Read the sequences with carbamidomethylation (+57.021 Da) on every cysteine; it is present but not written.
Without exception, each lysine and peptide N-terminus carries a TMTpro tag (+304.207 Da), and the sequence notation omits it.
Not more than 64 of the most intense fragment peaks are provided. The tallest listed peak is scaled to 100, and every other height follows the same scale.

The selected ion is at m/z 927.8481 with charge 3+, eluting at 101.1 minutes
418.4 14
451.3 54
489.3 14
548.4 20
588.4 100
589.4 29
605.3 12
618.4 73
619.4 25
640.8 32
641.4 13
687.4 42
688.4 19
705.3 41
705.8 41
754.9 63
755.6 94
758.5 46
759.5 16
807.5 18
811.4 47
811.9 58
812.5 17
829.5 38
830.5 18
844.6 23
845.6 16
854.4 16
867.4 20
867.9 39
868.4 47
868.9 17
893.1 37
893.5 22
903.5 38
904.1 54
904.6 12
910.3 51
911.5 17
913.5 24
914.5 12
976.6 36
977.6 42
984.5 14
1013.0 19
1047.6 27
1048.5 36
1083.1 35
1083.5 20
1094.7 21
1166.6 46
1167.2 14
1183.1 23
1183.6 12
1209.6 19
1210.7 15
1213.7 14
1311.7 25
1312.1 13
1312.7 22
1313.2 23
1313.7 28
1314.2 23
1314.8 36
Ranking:
1. LAEPESYDAEVLLAFAAVHK, 99%
Modifications: only the fixed ones | Elemental formula: C116[13C]14H203N25[15N]4O37 | Monoisotopic mass: 2780.5246 Da | Mass error: -0.8 ppm | Matched intensity: 49% | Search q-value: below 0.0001 | Protein's organism: Streptomyces formicae
Annotation: 418.4: b_1; 451.3: y_1; 489.3: b_2; 588.4: y_2; 589.4: y_2 13C; 618.4: b_3; 619.4: b_3 13C; 687.4: y_3 or y_10(2+); 705.8: b_10(2+); 754.9: b_11(2+); 758.5: y_4; 759.5: y_4 13C; 811.9: b_12(2+); 829.5: y_5; 830.5: y_5 13C; 844.6: b_5 or y_13(2+); 868.4: b_13(2+); 903.5: b_14(2+); 913.5: b_6-H2O; 914.5: b_6-H2O 13C; 976.6: y_6; 1047.6: y_7; 1048.5: b_17(2+); 1094.7: b_7; 1183.1: y_19(2+); 1209.6: b_8; 1210.7: b_8 13C

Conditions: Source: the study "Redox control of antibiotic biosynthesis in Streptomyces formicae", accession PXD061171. This sample is of Streptomyces formicae origin. The sample: material: whole-cell biomass; medium: SFM agar; time: 5 days growth. Peptides were generated by digestion with trypsin. Setup: Orbitrap Eclipse, CID. Fragment tolerance: 0.5 m/z.